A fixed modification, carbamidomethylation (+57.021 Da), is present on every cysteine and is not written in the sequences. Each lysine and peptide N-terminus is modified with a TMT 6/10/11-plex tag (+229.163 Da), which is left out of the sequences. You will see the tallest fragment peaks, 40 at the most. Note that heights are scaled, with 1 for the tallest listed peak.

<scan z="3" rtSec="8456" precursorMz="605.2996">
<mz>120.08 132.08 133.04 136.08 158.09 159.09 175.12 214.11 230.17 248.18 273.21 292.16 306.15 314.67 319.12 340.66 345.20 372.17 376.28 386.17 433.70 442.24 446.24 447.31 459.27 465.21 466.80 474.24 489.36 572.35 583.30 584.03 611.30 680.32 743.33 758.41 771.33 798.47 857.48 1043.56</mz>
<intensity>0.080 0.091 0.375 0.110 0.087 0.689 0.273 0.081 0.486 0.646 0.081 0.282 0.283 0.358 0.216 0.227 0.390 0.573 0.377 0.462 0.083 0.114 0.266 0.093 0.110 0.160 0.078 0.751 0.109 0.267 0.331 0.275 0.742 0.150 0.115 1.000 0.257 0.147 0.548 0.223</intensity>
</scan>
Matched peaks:
y(1) 175.12
y(4) 459.27
y(5) 572.35
y(7) 758.41
y(8) 857.48
y(9) 1043.56
b(1) 345.20
b(2) 474.24
b(3) 611.30
b(3)^2 306.15
b(4) 771.33
b(4)^2 386.17
y(1)-17 158.09
y(4)-17 442.24
a(2) 446.24
a(3) 583.30
a(4) 743.33
imm(C(cam)) 133.04
imm(W) 159.09
whole tag 230.17
Peptide: DEHCWVGELNGLR
Reliability: very high, 99%
Mass error: -0.6 ppm
Bond coverage: 9 of 12
Precursor neutral mass: 1812.877 Da
Order taken from the database: G7-E8, N10-L12

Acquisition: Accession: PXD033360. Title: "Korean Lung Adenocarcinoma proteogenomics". Organism(s): Homo sapiens. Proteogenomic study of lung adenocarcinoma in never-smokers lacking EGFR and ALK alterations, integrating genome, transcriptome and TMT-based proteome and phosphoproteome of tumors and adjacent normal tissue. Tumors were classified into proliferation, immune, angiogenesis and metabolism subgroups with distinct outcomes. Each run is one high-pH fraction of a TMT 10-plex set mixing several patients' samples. Conditions of this sample: material: lung tissue; clinical group: never-smoker lung adenocarcinoma without EGFR or ALK alteration; extract: tryptic peptides, high-pH reversed-phase fraction, global proteome; fraction: 22. The proteins underwent trypsin digestion. Recorded with HCD fragmentation (instrument: Q Exactive).